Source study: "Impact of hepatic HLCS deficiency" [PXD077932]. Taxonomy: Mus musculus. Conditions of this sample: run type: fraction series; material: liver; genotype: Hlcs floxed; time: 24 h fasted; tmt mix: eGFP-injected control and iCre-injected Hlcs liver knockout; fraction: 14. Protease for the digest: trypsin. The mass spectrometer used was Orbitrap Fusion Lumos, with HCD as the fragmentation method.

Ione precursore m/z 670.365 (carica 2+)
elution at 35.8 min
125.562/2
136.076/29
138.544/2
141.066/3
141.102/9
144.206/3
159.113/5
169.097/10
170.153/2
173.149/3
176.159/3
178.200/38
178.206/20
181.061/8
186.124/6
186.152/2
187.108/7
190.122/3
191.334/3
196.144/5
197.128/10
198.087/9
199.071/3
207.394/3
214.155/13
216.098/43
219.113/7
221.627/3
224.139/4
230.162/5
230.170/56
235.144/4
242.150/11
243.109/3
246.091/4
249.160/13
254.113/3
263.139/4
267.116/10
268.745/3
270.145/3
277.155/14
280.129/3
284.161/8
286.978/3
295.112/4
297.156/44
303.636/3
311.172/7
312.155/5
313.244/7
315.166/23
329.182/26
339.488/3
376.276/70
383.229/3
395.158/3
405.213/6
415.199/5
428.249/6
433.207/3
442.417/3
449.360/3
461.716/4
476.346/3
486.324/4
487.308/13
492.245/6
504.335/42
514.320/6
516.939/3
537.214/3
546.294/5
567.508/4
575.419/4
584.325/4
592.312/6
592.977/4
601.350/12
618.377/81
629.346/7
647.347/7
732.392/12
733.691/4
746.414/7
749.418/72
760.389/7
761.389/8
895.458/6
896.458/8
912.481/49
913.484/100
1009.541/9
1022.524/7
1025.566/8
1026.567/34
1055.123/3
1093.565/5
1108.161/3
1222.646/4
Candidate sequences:
#1 VSQLYMNQK(tmt) (secure)
PTMs: a TMT 6/10/11-plex tag on K9
Formula: C56[13C]4H99N14[15N]O17S
Theoretical neutral mass: 1338.7169 Da
Bond coverage: 7 of 8
Neutral mass: 1338.715 Da
Order not shown by the fragments: V1-S2
Peaks accounted for:
mz,ion
618.377,y3
749.418,y4
376.276,y1
230.170,whole tag
912.481,y5
297.156,b3-H2O
216.098,internal-SQ
504.335,y2
136.076,imm Y
329.182,internal-SQL
315.166,b3
277.155,internal-LY
214.155,internal-QL-CO
249.160,internal-LY-CO
487.308,y2-NH3
601.350,y3-NH3
732.392,y4-NH3
242.150,internal-QL
267.116,internal-YM-CO
169.097,b2-H2O
198.087,internal-SQ-H2O
1025.566,y6
187.108,b2
311.172,internal-SQL-H2O
405.213,internal-QLY
895.458,y5-NH3
428.249,b4
492.245,internal-SQLY
159.113,a2
486.324,y2-H2O
295.112,internal-YM
1222.646,y8-H2O
246.091,internal-MN
537.214,internal-YMNQ
243.109,internal-NQ